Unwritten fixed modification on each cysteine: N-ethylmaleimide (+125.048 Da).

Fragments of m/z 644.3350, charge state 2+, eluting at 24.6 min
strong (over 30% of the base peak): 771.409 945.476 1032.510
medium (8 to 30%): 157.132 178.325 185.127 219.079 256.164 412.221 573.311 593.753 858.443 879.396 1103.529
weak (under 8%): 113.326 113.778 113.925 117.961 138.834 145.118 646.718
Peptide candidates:
1. ALASSSPTAAANAR, 90%
Calculated monoisotopic mass: 1286.6579 Da | Precursor error: -1.9 ppm | Backbone bonds with an ion: 6 of 13 | Specificity: one end was not made by the enzyme | Order not shown by the fragments: A1-L2, P7-T8, A9-R14
Peak assignments:
  157.132 a2
  185.127 b2
  256.164 b3
  412.221 b5-H2O
  573.311 y6
  771.409 y8
  858.443 y9
  945.476 y10
  1032.510 y11
  1103.529 y12

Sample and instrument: Species listed for the study: Yarrowia lipolytica and Rhodotorula toruloides. Sample details: strain: IFO0880; material: cells; method: label-free data-dependent acquisition, Orbitrap Fusion Lumos. Enzyme: trypsin. The spectra were recorded with HCD fragmentation.